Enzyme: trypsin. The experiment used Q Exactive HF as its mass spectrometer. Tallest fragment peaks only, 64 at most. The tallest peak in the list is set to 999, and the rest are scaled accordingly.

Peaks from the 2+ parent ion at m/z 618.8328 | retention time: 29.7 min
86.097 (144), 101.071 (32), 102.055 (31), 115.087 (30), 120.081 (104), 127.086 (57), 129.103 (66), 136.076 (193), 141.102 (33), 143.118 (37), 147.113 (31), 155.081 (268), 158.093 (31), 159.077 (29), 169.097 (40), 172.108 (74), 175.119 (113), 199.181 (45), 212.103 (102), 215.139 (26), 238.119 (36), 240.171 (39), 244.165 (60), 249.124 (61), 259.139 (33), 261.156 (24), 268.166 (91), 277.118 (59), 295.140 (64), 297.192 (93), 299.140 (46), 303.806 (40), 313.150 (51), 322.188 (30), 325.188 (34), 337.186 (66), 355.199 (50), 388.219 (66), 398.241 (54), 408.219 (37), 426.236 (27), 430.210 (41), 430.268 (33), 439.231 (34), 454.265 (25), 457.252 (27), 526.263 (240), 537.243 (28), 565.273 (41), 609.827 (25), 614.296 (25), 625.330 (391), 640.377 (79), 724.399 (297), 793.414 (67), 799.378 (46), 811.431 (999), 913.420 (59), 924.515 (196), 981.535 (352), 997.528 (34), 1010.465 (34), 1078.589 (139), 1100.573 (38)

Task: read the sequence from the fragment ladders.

Precursor neutral mass is 1235.651 Da (m/z 618.8328, charge state 2+).

y-ion ladder, read starting at the C-terminus, from H2O plus a proton (19.018):
y1 175.119: +156.101 = R
y3 439.231: +264.112 = a gap, perhaps T + Y
y4 526.263: +87.032 = S
y5 625.330: +99.067 = V
y6 724.399: +99.069 = V
y7 811.431: +87.032 = S
y8 924.515: +113.084 = L/I
y9 981.535: +57.020 = G
y10 1078.589: +97.054 = P
End of the y ladder to MH+: 158.07 = a gap, perhaps A + S, or G + T

Beginning at a proton (1.007), read the b ions from the N-terminus:
b2 159.077: +158.070 = a gap, perhaps A + S, or G + T
b4 313.150: +154.073 = a gap, perhaps G + P
b5 426.236: +113.086 = L/I

These steps get as far as [158.070]PGLSVVS[264.112]R, leaving the gaps open. Mass does not tell L from I, so L stands for either.

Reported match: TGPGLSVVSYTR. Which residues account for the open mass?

158.070: TG, 158.069 by calculation
264.112: YT, 264.111 by calculation
Peptide mass: 1235.651 Da (calculated).

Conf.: high
Marked peaks: 811.431 is y_7, 625.330 is y_5, 981.535 is y_9, 724.399 is y_6, 155.081 is int. GP, 526.263 is y_4, 924.515 is y_8, 136.076 is imm. Y, 86.097 is imm. L/I, 1078.589 is y_10, 175.119 is y_1, 212.103 is int. GPG, 268.166 is int. PGL, 793.414 is y_7-H2O, 295.140 is b_4-H2O, 127.086 is int. GP-CO, 398.241 is a_5, 313.150 is b_4, 355.199 is int. PGLS, 238.119 is b_3-H2O, 325.188 is int. GPGL, 439.231 is y_3, 259.139 is y_2-NH3, 158.093 is y_1-NH3, 159.077 is b_2, 426.236 is b_5, 609.827 is precursor-H2O^2, 454.265 is int. PGLSV